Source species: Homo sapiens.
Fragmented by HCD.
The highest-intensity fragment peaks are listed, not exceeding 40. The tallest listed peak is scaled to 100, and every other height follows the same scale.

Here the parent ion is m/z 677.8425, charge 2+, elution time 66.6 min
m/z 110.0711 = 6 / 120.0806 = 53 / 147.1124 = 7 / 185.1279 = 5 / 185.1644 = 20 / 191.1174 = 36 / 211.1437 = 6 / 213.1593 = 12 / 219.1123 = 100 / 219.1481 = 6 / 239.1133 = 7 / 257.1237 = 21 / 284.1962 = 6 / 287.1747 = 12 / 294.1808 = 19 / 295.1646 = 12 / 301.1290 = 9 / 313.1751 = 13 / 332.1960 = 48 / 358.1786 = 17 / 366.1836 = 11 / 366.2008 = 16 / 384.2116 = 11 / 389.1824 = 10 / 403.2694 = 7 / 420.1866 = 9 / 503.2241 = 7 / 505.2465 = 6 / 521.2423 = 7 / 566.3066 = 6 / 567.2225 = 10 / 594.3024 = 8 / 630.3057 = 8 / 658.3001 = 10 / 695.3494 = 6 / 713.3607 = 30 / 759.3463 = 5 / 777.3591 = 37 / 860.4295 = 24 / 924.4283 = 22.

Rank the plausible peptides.
FALVFPLM(+15.99)YHT (prob. 0.99)

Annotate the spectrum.
y2+: 257.1237
y3+: 420.1866
y4+: 567.2225
y6+: 777.3591
y6++: 389.1824
y7+: 924.4283
b2+: 219.1123
b3+: 332.1960
y2-H2O+: 239.1133
y4-CH4SO+: 503.2241
y6-CH4SO+: 713.3607
y6-H2O+: 759.3463
y7-CH4SO+: 860.4295
a2+: 191.1174
internal AL: 185.1279
internal LV-CO: 185.1644
internal PL: 211.1437
internal LV: 213.1593
internal ALV: 284.1962
internal YH: 301.1290
internal PLM(+15.99): 358.1786
internal FPLM(+15.99): 505.2465
internal PLM(+15.99)Y: 521.2423
internal PLM(+15.99)YH: 658.3001
imm. H: 110.0711
imm. F: 120.0806

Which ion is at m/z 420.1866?
The peak at m/z 420.1866 is the ion y3+, which here means the last 3 residues (YHT), charge 1+.